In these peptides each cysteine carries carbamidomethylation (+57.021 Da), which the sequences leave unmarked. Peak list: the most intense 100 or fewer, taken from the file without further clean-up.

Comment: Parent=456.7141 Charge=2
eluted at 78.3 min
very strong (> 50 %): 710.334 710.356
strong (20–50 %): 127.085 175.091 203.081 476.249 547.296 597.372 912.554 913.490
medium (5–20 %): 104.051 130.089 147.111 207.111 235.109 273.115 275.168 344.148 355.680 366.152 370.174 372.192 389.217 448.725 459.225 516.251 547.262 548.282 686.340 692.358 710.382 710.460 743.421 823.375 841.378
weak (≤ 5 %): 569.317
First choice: AMYASNAGK
Confidence: firm
Lower-ranked matches: -
Precursor error: -3.8 ppm | Backbone bonds with an ion: 7 of 8 | Neutral mass: 911.414 Da
Identified fragments:
147.111: y1+
275.168: y3+
389.217: y4+
476.249: y5+
547.296: y6+
710.356: y7+
355.680: y7++
841.378: y8+
366.152: b3+
130.089: y1-NH3+
372.192: y4-NH3+
459.225: y5-NH3+
823.375: y8-H2O+
175.091: a2+
235.109: internal YA
104.051: immonium M

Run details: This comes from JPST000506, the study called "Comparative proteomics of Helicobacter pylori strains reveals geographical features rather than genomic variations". Recorded for this sample: organism: Helicobacter pylori. Protease used: trypsin.